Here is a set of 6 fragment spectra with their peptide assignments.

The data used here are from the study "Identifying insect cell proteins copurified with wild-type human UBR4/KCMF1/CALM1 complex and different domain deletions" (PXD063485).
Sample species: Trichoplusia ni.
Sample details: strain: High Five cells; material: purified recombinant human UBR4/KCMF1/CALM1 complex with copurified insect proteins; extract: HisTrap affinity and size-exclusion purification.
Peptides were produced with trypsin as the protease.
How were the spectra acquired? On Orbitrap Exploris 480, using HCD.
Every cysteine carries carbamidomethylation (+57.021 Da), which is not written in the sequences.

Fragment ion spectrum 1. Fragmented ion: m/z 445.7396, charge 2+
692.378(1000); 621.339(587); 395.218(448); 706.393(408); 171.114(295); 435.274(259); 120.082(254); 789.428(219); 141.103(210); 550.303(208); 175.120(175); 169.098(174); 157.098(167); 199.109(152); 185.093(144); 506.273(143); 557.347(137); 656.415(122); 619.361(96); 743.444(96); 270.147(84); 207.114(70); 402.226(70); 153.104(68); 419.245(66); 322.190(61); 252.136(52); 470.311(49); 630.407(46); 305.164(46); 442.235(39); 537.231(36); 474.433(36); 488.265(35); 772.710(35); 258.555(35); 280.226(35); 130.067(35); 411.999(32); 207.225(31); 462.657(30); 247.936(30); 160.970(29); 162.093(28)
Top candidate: TPAADIFR (0.99)
Calculated mass: 889.4658 Da
Precursor error: -1.3 ppm
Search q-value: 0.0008
Protein: ubiquitinyl hydrolase 1 (LOC113501340, A0A7E5WC24)
Location: 931-938
Observed mass: 889.465 Da
Fragment assignments: 175.120 [y1]; 322.190 [y2]; 435.274 [y3]; 550.303 [y4]; 621.339 [y5]; 692.378 [y6]; 789.428 [y7]; 395.218 [y7++]; 199.109 [b2]; 270.147 [b3]; 305.164 [y2-NH3]; 252.136 [b3-H2O]; 171.114 [a2]; 141.103 [int(PA-CO)]; 169.098 [int(PA)]; 120.082 [immonium F]

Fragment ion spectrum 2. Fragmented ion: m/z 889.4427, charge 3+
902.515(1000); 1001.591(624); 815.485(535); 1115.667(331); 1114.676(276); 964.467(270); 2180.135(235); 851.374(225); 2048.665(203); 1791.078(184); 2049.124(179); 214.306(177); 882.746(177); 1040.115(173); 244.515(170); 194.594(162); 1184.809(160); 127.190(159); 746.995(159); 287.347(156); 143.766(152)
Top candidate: EYRECILEEDQSLVSPSVLIMR (0.90)
Calculated mass: 2665.3091 Da
Precursor error: -1.1 ppm
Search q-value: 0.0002
Protein: HEAT repeat-containing protein 1 (LOC113501109, A0A7E5WB88)
Location: 1038-1059
Observed mass: 2665.306 Da
Fragment assignments: 815.485 [y7]; 902.515 [y8]; 1001.591 [y9]; 1114.676 [y10]; 851.374 [b6]; 964.467 [b7]

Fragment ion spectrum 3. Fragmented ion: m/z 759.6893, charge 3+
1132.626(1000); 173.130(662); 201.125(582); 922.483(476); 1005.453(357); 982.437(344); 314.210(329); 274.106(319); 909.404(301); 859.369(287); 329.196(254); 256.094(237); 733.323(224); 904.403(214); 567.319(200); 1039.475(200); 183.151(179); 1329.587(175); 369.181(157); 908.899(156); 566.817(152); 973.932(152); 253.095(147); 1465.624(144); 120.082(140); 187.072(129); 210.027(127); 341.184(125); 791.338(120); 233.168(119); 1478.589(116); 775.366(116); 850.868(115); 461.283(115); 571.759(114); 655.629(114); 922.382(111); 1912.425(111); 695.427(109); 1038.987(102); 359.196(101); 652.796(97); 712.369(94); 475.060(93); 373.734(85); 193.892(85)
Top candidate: SLLFVHDHDAHTEMWEGPR (0.99)
Calculated mass: 2276.0433 Da
Precursor error: +1.2 ppm
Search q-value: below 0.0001
Protein: Xaa-Pro aminopeptidase 3 (LOC113494580, A0A7E5VKQ5)
Location: 150-168
Observed mass: 2276.046 Da
Fragment assignments: 329.196 [y3]; 775.366 [y6]; 904.403 [y7]; 1005.453 [y8]; 571.759 [y9++]; 1465.624 [y12]; 733.323 [y12++]; 859.369 [y14++]; 908.899 [y15++]; 982.437 [y16++]; 1038.987 [y17++]; 201.125 [b2]; 314.210 [b3]; 461.283 [b4]; 973.932 [y16-NH3++]; 173.130 [a2]; 187.072 [int(DA)]; 253.095 [int(HD)]; 120.082 [immonium F]; 909.404 [y15++ iso1]

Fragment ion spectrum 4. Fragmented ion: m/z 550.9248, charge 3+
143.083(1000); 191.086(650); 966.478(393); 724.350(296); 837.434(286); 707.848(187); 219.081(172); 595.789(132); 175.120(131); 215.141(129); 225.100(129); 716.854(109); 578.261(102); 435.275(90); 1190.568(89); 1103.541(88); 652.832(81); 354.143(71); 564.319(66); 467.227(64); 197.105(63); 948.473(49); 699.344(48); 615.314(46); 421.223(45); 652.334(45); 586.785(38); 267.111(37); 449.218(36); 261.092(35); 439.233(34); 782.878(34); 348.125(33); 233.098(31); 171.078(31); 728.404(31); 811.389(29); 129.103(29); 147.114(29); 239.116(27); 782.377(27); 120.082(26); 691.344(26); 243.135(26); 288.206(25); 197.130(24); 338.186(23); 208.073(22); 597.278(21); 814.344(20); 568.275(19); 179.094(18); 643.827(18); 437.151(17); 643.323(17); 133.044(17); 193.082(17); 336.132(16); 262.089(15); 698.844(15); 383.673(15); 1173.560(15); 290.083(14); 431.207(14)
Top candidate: SMELSHEICEFLR (0.99)
Calculated mass: 1649.7542 Da
Precursor error: -1.0 ppm
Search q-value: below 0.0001
Protein: Conserved oligomeric Golgi complex subunit 1 (LOC113503349, A0A7E5WK17)
Location: 786-798
Observed mass: 1649.753 Da
Fragment assignments: 175.120 [y1]; 288.206 [y2]; 435.275 [y3]; 564.319 [y4]; 724.350 [y5]; 837.434 [y6]; 966.478 [y7]; 1103.541 [y8]; 1190.568 [y9]; 595.789 [y9++]; 652.334 [y10++]; 716.854 [y11++]; 782.377 [y12++]; 219.081 [b2]; 348.125 [b3]; 814.344 [b7]; 948.473 [y7-H2O]; 586.785 [y9-H2O++]; 643.323 [y10-H2O++]; 707.848 [y11-H2O++]; 191.086 [a2]; 197.105 [int(SH-CO)]; 215.141 [int(EL-CO)]; 225.100 [int(SH)]; 233.098 [int(ME-CO)]; 239.116 [int(HE-CO)]; 243.135 [int(EL)]; 261.092 [int(ME)]; 262.089 [int(CE-CO)]; 267.111 [int(HE)]; 290.083 [int(CE)]; 336.132 [int(SHE-H2O)]; 338.186 [int(LSH)]; 354.143 [int(SHE)]; 437.151 [int(CEF)]; 467.227 [int(ELSH)]; 120.082 [immonium F]; 133.044 [immonium C(cam)]; 643.827 [y10-H2O++ iso1]; 782.878 [y12++ iso1]

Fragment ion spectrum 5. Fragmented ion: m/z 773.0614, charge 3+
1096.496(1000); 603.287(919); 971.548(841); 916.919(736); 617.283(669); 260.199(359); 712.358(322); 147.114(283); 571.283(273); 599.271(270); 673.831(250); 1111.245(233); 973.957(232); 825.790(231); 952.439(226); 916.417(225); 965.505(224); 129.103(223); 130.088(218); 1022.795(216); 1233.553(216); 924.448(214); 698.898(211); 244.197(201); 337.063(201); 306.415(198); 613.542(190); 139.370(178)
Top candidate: RMYDICLSGHLPDASDLLLK (0.90)
Calculated mass: 2316.1606 Da
Precursor error: +0.8 ppm
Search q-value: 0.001
Protein: Glycogen [starch] synthase (LOC113498597, A0A7E5W1S9)
Location: 415-434
Observed mass: 2316.162 Da
Fragment assignments: 147.114 [y1]; 260.199 [y2]; 971.548 [y9]; 952.439 [b7]; 1096.496 [b9]; 1233.553 [b10]; 617.283 [b10++]; 673.831 [b11++]; 916.417 [b16++]; 129.103 [y1-H2O]; 130.088 [y1-NH3]; 924.448 [a7]; 599.271 [int(PDASDL)]

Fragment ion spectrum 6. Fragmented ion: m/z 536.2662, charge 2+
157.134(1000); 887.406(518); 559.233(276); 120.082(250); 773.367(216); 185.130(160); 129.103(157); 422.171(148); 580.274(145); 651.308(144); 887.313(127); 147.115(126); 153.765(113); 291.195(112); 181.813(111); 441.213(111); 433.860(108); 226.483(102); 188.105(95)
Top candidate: AINTLHCDK (0.99)
Calculated mass: 1070.5179 Da
Precursor error: -0.0 ppm
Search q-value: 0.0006
Protein: Nucleoporin Nup43 (LOC113496447, A0A7E5VT44)
Location: 318-326
Observed mass: 1070.518 Da
Fragment assignments: 147.115 [y1]; 422.171 [y3]; 559.233 [y4]; 773.367 [y6]; 887.406 [y7]; 185.130 [b2]; 129.103 [y1-H2O]; 157.134 [a2]